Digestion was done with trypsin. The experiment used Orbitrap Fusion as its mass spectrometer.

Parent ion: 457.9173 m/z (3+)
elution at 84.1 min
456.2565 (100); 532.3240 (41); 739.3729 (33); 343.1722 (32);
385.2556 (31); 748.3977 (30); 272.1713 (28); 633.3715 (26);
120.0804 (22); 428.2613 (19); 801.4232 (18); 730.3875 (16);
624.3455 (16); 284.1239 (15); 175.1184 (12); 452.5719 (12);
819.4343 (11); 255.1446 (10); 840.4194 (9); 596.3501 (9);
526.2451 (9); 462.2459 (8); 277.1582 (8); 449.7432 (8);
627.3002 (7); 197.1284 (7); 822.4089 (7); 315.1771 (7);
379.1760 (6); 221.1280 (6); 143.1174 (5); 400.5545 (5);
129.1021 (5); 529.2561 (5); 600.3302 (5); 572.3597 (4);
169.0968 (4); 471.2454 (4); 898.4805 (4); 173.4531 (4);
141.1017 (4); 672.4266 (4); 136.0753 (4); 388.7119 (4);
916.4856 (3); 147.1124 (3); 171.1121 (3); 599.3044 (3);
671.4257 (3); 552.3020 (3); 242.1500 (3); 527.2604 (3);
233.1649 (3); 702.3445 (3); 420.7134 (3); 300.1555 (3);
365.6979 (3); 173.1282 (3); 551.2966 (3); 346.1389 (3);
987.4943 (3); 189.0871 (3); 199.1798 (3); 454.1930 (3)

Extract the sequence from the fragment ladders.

The precursor is at m/z 457.9173, its charge is 3+, and its neutral mass is 1370.730 Da.

The y series is read from the C-terminus and starts from water plus a proton (19.018):
y1 175.1184: +156.1006 = R
y2 272.1713: +97.0529 = P
y3 385.2556: +113.0843 = L/I
y4 532.3240: +147.0684 = F
y5 633.3715: +101.0475 = T
y6 748.3977: +115.0262 = D
y7 819.4343: +71.0366 = A
y8 916.4856: +97.0513 = P
Subtracting the last y ion from MH+: 455.25 = a gap that this step does not resolve

Start at 1.007 (a proton) and follow the b series from the N-terminus:
b? 343.1722: +342.1649 = a gap that could be R + W
b? 456.2565: +113.0843 = L/I
b? 624.3455: +168.0890 = a gap that could be A + P
b? 739.3729: +115.0274 = D
b? 840.4194: +101.0465 = T
b? 987.4943: +147.0749 = F
Step from the last b ion to MH+ less water: 366.23 = a gap that this step does not resolve

These singly charged ions give only part of the sequence: <gap 342.1649>LPADTFLPR. Leu and Ile weigh the same, so both are written L.

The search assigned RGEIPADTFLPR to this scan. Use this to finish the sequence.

- RGE: calculated 342.165, observed 342.1649
Its calculated mass is 1370.731 Da, and the precursor gives 1370.730.

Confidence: near certain, 99%
Identified fragments: 456.2565 (b4), 532.3240 (y4), 739.3729 (b7), 343.1722 (b3), 385.2556 (y3), 748.3977 (y6), 272.1713 (y2), 633.3715 (y5), 120.0804 (imm. F), 428.2613 (a4), 801.4232 (y7-H2O), 730.3875 (y6-H2O), 624.3455 (b6), 284.1239 (internal PAD), 175.1184 (y1), 819.4343 (y7), 255.1446 (y2-NH3), 840.4194 (b8), 596.3501 (a6), 277.1582 (b5^2), 449.7432 (y8-H2O^2), 822.4089 (b8-H2O), 315.1771 (a3), 169.0968 (internal PA), 898.4805 (y8-H2O), 141.1017 (internal PA-CO), 916.4856 (y8), 420.7134 (b8^2), 300.1555 (internal GEI), 365.6979 (y6-H2O^2), 987.4943 (b9)